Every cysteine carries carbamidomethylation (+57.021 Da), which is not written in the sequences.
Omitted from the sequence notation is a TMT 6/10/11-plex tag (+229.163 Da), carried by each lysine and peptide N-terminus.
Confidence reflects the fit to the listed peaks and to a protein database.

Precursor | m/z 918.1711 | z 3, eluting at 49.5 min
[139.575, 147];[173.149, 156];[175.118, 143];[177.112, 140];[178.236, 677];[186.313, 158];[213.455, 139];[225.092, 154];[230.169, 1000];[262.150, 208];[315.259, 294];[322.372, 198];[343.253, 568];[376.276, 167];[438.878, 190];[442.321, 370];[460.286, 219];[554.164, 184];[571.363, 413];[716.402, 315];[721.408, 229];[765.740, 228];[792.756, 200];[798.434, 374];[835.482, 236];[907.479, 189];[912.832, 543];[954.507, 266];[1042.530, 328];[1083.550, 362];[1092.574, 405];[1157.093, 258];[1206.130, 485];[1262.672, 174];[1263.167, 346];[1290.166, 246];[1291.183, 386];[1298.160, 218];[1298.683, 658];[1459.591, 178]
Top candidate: LVEVNGENVEKETHQQVVSR
Match probability: 90%
Modified residues: only the fixed ones
Calculated mass: 2751.4921 Da
Precursor mass error: -0.2 ppm
Bond coverage: 9 of 19
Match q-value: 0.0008
Protein: Na(+)/H(+) exchange regulatory cofactor NHE-RF (SLC9A3R1, A0ABI8AF27)
Protein positions: 59-78
Protein's organism: Felis catus
Measured neutral mass: 2751.491 Da
Order not fixed by the main ion series: V4-K11, T13-H14
Annotated peaks:
230.169 intact tag
343.253 b1
571.363 b3
442.321 b2
1083.550 y9
716.402 y6
315.259 a1
954.507 y8
835.482 b11++
460.286 y4
262.150 y2
175.118 y1

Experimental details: Sample: Felis catus. Enzyme: trypsin. Instrument: Orbitrap Fusion Lumos.